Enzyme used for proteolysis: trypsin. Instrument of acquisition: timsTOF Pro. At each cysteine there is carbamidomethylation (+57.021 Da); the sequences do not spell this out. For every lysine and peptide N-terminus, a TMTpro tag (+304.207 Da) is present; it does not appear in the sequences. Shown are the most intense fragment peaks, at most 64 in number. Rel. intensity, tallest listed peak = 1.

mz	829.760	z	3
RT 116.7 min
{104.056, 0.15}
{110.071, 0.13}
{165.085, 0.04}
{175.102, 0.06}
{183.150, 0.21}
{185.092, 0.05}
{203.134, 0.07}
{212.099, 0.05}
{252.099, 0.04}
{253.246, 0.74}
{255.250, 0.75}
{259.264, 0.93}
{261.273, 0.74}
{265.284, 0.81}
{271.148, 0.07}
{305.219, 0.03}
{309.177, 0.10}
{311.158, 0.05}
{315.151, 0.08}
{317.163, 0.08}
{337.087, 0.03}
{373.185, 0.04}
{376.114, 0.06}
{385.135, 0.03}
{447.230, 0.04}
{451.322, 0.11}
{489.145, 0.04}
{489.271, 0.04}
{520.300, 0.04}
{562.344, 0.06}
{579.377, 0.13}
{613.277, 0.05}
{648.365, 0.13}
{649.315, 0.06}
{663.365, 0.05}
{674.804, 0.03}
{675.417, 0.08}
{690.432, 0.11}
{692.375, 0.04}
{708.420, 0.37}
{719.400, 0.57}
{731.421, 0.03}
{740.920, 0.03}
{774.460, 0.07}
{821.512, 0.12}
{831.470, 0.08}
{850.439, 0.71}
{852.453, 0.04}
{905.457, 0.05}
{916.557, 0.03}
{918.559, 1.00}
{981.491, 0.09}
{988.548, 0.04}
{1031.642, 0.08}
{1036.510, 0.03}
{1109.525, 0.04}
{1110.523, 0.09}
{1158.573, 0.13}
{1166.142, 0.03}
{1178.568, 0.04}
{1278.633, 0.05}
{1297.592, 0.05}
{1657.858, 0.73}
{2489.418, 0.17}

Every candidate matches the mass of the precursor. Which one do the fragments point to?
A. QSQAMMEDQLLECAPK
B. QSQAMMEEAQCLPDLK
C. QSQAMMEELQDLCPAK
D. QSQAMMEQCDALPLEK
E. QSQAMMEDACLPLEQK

E: QSQAMMEDACLPLEQK.

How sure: high, 99%
Fragment ions: y5 918.559 | b5 850.439 | b4 719.400 | y3 708.420 | y2 579.377 | b3 648.365 | y4 821.512 | y1 451.322 | b7 1110.523 | b6 981.491 | y6 1031.642 | y2-NH3 562.344 | MED internal 376.114 | b2 520.300